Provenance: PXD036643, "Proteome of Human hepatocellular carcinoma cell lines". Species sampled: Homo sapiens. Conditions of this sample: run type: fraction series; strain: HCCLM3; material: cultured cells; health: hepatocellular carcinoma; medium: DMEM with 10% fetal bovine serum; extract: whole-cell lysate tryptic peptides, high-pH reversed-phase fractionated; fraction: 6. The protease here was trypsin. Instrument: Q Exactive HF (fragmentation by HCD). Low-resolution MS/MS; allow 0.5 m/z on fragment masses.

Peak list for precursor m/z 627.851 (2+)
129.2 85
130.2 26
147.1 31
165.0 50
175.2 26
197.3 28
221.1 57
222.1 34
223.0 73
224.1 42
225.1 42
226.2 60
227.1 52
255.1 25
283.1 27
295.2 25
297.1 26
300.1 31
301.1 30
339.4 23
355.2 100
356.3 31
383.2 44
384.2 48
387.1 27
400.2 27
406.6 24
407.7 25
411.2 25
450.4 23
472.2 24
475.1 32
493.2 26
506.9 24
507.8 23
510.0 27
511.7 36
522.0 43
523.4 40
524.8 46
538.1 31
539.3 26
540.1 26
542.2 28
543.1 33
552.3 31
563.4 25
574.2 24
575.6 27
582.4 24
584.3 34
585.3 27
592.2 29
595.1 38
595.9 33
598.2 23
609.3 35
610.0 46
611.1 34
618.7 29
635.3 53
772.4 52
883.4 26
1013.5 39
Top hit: KLLQHLNC(cam)TK [0.99]
Modifications: carbamidomethylation on C8
Formula: C54H95N17O15S
Explained intensity: 22%
Source protein: Caspase-10 (CASP10, Q92851)
Protein's organism: Homo sapiens
Order not fixed by the main ion series: K1-L2, L6-T9
Ions assigned: y1-H2O+ = 129.2 | y1+ = 147.1 | b2-NH3+ = 225.1 | b3+ = 355.2 | b3+ isotope = 356.3 | precursor-H2O++ = 618.7 | y5+ = 635.3 | y6+ = 772.4 | y7-NH3+ = 883.4 | y8+ = 1013.5